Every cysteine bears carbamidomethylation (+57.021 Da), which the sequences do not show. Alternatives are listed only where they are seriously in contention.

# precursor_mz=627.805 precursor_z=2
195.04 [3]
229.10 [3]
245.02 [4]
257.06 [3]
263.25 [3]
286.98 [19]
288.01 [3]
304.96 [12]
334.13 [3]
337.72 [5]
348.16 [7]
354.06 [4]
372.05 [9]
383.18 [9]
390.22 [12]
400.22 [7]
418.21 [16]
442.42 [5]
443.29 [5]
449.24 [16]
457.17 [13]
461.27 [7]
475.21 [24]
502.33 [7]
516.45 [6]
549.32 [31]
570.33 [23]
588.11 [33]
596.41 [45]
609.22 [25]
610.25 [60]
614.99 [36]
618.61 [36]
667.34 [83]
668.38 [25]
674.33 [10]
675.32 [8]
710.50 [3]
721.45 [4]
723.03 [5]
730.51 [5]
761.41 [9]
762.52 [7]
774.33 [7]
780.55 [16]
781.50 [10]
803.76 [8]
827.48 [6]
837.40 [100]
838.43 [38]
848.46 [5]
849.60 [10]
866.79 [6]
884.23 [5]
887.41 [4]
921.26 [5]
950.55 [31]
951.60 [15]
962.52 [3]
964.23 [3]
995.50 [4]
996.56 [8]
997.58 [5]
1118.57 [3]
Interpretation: [Acetyl]-DM[Oxidation]IGIAFTGSGK 0.55
Precursor neutral mass: 1253.595 Da
Fragment assignments:
348.16 → y_4
449.24 → y_5
596.41 → y_6
667.34 → y_7
780.55 → y_8
837.40 → y_9
950.55 → y_10
549.32 → y_11++
304.96 → b_2
418.21 → b_3
475.21 → b_4
588.11 → b_5
286.98 → b_2-H2O
400.22 → b_3-H2O
457.17 → b_4-H2O
570.33 → b_5-H2O
390.22 → a_3
618.61 → prec-H2O++
668.38 → y_7 isotope
781.50 → y_8 isotope
838.43 → y_9 isotope
951.60 → y_10 isotope

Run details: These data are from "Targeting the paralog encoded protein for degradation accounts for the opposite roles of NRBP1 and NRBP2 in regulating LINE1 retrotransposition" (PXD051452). The sample originates from Homo sapiens. Experimental condition: strain: MCF-7; material: cells; extract: immunoprecipitate, in-gel trypsin digest. Proteins were cut into peptides with trypsin. The fragment scans are low resolution (about ±0.5 m/z).